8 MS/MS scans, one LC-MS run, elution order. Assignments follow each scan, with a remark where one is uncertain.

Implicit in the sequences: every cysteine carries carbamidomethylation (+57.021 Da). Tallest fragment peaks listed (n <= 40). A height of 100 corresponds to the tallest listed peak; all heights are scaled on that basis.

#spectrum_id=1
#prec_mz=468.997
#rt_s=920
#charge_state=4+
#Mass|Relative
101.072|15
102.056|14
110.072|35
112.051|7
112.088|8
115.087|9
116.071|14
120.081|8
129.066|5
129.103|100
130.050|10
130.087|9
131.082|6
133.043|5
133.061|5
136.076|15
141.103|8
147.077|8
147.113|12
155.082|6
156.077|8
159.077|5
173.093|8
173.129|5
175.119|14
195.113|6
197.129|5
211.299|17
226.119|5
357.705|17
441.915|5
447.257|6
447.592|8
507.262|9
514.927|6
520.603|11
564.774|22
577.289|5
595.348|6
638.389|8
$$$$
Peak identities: -
Leading candidate: no peptide assigned

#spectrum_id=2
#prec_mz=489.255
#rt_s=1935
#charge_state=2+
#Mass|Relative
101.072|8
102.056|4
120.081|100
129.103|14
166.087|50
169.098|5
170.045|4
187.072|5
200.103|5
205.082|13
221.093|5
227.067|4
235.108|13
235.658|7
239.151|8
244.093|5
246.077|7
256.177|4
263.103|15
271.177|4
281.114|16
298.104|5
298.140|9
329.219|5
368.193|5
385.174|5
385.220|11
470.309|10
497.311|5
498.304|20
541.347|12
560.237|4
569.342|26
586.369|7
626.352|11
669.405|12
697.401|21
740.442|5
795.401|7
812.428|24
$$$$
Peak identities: 205.082 is y2 +DA, 329.219 is b3 +KLS, 497.311 is b5 +PA, 626.352 is b6 +E, 187.072 is y2-H2O, 298.140 is internal PAE, 385.174 is internal SPAE, 560.237 is internal PAEFD, 102.056 is imm E, 120.081 is imm F
Leading candidate: KLSPAEFDA - favoured, 75%

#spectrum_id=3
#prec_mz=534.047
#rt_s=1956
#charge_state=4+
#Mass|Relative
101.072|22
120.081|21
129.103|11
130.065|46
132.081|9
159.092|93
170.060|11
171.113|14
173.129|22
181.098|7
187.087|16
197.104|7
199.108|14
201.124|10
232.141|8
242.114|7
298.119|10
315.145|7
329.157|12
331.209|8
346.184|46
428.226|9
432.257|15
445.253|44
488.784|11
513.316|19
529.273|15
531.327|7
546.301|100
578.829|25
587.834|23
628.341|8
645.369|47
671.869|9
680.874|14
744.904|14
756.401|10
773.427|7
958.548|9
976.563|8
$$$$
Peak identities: -
Leading candidate: not identified

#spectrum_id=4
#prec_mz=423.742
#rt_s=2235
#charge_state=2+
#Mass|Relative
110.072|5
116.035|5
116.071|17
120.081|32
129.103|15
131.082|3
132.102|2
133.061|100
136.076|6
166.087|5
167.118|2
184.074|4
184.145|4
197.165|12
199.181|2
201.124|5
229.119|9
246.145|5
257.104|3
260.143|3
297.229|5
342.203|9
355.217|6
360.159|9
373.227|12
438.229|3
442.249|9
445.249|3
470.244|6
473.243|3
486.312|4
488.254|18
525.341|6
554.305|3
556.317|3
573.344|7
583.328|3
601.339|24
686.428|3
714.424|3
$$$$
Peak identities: 133.061 is y1 +N, 246.145 is y2 +I, 260.143 is b2 +KM, 373.227 is b3 +L, 488.254 is b4 +D, 601.339 is b5 +I, 714.424 is b6 +I, 116.035 is y1-NH3, 229.119 is y2-NH3, 342.203 is y3-NH3, 355.217 is b3-H2O, 470.244 is b4-H2O, 583.328 is b5-H2O, 573.344 is a5, 686.428 is a6, 360.159 is internal MLD, 473.243 is internal MLDI
Leading candidate: KMLDIIN - probable, 95%
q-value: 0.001

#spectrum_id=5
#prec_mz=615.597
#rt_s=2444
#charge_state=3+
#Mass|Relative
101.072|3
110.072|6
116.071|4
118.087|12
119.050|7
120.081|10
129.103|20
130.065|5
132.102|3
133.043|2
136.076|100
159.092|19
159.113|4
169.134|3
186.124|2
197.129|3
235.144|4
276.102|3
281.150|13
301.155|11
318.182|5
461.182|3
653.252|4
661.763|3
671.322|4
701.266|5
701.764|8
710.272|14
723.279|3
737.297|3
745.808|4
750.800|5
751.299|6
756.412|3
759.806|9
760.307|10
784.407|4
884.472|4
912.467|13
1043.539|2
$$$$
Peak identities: -
Leading candidate: no peptide assigned

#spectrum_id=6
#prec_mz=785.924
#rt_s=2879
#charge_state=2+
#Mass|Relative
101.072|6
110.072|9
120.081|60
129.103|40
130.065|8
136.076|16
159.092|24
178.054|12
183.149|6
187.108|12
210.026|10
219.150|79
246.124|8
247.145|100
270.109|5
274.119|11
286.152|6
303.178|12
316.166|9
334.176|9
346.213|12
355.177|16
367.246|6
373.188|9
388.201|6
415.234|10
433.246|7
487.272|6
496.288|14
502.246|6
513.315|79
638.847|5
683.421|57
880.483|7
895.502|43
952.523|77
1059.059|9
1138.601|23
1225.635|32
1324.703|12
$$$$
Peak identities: -
Leading candidate: unidentified

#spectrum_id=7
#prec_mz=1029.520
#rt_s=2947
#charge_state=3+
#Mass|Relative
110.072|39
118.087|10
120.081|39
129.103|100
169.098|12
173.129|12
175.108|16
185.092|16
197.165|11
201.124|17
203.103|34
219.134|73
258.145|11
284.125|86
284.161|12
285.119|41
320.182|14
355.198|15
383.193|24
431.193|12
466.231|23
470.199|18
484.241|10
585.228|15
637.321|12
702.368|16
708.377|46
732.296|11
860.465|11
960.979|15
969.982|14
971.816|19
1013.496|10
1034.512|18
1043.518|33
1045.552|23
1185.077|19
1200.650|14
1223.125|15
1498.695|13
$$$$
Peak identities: -
Leading candidate: unassigned

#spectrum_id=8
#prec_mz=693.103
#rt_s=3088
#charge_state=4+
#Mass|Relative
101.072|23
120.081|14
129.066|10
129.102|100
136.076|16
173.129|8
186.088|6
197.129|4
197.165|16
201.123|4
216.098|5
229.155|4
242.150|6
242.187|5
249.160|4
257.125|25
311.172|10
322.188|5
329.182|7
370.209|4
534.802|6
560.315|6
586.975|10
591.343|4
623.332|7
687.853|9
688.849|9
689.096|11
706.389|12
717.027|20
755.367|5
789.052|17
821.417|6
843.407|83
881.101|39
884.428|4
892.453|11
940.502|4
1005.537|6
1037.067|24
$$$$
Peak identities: 560.315 is y6, 623.332 is y12²⁺, 687.853 is y13²⁺ +E, 586.975 is y16³⁺ +IRD, 717.027 is y19³⁺ +FNE, 755.367 is y20³⁺ +D, 789.052 is y21³⁺ +T, 843.407 is y22³⁺ +Y, 881.101 is y23³⁺ +I, 242.187 is b2 +KI, 688.849 is prec-NH3⁴⁺, 101.072 is internal AG-CO, 129.066 is internal AG, 216.098 is internal AGS, 242.150 is internal IAG, 329.182 is internal IAGS, 120.081 is imm F, 136.076 is imm Y, 689.096 is prec-NH3⁴⁺ 13C
Leading candidate: KIYTDFNEIRDEIARETDRIAGSG - probable, 90%
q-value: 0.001

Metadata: Sample origin: Macrostomum lignano. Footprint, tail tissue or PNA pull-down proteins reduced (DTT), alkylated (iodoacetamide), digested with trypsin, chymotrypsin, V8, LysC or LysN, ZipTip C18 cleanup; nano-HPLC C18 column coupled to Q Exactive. Proteolytic enzyme: Lys-N. Instrument and fragmentation method: Q Exactive, HCD.